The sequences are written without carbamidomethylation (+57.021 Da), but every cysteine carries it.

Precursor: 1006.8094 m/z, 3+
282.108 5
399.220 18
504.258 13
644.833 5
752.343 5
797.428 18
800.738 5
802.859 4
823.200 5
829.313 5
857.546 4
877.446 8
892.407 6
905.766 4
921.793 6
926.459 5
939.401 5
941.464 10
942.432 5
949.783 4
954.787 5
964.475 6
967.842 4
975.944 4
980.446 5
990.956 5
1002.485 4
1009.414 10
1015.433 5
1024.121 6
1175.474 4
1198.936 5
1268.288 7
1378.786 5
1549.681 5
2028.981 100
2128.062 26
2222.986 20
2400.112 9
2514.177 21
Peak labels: {"504.258": "y5", "797.428": "y8 +PPV", "399.220": "y8^2", "926.459": "y9 +E", "2400.112": "y23", "892.407": "b9", "980.446": "b19-H2O^2"}
Top hit: ATFGELSGEPAKVETPDTM[Oxidation]DEPPVGQSGR
Assignment confidence: tentative

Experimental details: The sample derives from Caulobacter vibrioides NA1000. The sample: strain: NA1000; material: whole cells. For digestion, trypsin was used. Instrument | timsTOF Pro.